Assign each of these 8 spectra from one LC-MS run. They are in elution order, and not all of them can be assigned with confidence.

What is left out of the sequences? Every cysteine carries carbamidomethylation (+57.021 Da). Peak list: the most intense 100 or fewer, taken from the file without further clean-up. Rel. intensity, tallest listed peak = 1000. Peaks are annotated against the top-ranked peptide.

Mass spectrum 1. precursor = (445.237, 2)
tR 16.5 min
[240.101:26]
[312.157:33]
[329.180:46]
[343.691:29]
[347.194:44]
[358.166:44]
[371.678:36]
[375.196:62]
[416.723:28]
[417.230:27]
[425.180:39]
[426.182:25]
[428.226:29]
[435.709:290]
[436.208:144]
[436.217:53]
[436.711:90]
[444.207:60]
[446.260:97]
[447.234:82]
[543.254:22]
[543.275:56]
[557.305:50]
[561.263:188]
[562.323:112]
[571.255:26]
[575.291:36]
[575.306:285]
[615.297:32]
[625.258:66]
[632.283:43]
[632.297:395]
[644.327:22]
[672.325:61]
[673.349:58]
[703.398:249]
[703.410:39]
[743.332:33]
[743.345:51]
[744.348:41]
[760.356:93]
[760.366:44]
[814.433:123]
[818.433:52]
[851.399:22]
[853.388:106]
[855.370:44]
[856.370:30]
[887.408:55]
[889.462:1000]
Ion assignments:
y3+ +EAK 347.19
y5+ +EV 575.31
y6+ +K 703.40
y7++ +E 416.72
b5+ 543.28
b6+ +E 672.33
b7+ +A 743.35
y3-H2O+ 329.18
y6-NH3++ 343.69
y7-H2O+ 814.43
a6+ 644.33
precursor+ 889.46
b7+ 13C 744.35
Candidate sequences:
* GEKEVEAK (probable, 90%)
Probable second peptide in the scan: QQADAEAR, charge 2, m/z 444.71; its peaks: y3+ 375.20, y5+ 561.26, y6+ 632.30, y7+ 760.36

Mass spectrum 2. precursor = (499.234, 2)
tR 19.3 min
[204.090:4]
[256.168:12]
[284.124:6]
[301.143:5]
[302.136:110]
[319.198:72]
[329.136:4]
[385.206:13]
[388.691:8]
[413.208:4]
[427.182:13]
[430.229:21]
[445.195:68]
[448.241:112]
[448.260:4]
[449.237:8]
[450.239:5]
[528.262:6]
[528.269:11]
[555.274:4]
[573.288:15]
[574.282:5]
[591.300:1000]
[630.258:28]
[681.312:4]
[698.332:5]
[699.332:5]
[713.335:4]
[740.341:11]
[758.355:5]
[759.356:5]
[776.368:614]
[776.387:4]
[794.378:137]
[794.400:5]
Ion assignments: no ion series assigned
Candidate sequences: no reliable match

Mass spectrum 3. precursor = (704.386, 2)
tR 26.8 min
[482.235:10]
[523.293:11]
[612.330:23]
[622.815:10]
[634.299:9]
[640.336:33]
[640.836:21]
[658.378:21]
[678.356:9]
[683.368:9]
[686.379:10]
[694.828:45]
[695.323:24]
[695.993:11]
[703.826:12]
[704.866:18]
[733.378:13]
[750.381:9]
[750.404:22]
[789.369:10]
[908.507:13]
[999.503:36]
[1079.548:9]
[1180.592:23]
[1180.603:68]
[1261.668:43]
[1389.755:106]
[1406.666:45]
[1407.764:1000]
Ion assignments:
y6+ 750.40
y9+ +TID 1079.55
y10+ +T 1180.59
y11++ +V 640.34
b6+ 658.38
b8+ +HL 908.51
b9++ +H 523.29
b11+ +TD 1261.67
y4-H2O+ 482.24
b11-NH3++ 622.82
precursor+ 1407.76
y11++ 13C 640.84
Candidate sequences:
* KVTTIDHLHTDK (probable, 90%)

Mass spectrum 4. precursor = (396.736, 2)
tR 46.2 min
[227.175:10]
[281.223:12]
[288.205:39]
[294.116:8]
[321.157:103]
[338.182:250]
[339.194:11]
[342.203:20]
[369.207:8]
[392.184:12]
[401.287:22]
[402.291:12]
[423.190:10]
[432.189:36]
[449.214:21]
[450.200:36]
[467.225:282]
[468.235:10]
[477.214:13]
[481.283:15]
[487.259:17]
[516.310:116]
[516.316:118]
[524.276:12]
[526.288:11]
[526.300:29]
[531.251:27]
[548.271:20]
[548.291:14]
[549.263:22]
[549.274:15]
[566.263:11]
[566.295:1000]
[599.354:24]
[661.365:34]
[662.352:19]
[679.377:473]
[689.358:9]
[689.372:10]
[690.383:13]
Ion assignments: no ion series assigned
Candidate sequences: not identified

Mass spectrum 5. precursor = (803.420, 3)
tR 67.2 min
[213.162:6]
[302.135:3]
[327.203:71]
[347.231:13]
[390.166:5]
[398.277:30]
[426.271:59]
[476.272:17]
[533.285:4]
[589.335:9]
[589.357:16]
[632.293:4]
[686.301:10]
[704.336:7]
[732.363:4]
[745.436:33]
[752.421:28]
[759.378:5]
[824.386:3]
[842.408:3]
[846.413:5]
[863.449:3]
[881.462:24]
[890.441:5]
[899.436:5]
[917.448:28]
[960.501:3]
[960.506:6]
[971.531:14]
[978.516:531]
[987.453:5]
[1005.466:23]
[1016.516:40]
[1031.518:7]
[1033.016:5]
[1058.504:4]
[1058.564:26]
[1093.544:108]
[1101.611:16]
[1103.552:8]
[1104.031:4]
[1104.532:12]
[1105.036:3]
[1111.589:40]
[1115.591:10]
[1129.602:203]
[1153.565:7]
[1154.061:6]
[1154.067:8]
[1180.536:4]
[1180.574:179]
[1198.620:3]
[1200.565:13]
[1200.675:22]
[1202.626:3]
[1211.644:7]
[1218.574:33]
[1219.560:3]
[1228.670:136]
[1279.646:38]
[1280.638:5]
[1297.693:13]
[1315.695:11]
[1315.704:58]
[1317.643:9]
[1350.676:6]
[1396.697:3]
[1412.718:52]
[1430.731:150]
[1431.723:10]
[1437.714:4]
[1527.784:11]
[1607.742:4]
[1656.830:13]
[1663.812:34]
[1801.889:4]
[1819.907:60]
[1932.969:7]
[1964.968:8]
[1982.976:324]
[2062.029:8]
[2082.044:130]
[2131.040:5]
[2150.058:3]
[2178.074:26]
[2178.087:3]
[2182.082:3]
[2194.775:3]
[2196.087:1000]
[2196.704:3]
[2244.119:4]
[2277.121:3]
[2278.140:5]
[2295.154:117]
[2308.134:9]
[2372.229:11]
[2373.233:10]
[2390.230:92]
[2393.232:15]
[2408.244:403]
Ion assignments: no ion series assigned
Candidate sequences: not identified

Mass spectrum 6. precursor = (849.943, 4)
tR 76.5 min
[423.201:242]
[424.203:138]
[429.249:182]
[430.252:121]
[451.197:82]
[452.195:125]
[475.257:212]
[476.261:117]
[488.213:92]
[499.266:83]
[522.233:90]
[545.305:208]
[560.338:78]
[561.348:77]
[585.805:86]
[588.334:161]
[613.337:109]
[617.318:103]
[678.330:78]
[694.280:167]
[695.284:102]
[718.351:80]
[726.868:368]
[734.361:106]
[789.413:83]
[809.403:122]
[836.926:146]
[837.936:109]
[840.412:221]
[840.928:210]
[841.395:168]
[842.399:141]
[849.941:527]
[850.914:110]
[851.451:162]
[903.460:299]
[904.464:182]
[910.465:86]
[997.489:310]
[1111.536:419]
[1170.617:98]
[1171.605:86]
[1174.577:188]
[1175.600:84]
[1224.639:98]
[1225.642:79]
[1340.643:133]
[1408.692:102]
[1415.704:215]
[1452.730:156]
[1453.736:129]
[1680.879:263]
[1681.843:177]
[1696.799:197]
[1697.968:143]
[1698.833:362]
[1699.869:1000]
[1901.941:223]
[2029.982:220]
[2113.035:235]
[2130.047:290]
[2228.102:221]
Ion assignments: no ion series assigned
Candidate sequences: no reliable match
Part of the spectrum fits: FVLDLNSTTYQIER, charge 2, m/z 849.94; its peaks: b4+ 475.26, y4+ 545.31, b7+ 789.41, y7+ 910.47, y8+ 997.49, y9+ 1111.54, y12+ 1452.73

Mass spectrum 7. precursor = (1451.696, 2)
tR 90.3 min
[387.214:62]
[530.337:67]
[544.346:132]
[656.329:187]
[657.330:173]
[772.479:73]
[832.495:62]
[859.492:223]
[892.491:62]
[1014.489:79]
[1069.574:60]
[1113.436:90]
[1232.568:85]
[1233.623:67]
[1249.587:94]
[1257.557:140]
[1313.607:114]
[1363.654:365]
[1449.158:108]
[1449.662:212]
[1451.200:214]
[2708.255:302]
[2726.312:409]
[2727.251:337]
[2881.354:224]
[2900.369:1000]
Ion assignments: no ion series assigned
Candidate sequences: no peptide assigned

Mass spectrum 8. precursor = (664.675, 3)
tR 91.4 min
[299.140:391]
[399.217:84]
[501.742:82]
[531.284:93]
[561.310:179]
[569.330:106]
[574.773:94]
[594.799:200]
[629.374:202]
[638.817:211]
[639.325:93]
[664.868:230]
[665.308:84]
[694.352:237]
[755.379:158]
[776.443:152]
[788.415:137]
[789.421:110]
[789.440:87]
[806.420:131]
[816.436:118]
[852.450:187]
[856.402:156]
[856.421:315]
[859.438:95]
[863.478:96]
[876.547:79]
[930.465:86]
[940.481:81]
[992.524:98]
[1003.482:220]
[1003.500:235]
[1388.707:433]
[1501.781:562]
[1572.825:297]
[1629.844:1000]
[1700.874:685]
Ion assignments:
y5+ 561.31
y7+ +VE 789.44
y10++ +HDF 594.80
y12+ +LS 1388.71
y13+ +I 1501.78
y14+ +A 1572.83
y15+ +G 1629.84
y16+ +A 1700.87
y15-H2O++ 806.42
Candidate sequences:
* GSFAGAILSHDFVEAALMR (likely, 80%)
Probable second peptide in the scan: THNLEPYFESFINNLR, charge 3, m/z 665.33; its peaks: y5+ 629.37, y6+ 776.44, y7+ 863.48, y8+ 992.52

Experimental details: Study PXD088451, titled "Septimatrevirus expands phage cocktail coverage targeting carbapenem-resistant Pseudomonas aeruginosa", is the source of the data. Septimatrevirus and Pbunavirus phages were isolated and characterized for host range against carbapenem-resistant Pseudomonas aeruginosa, cytotoxicity and cocktail stability. Proteomics was used to characterize a purified phage preparation (virion proteins); a single run is deposited. The protein sample was treated with trypsin for digestion. These spectra were measured on timsTOF HT.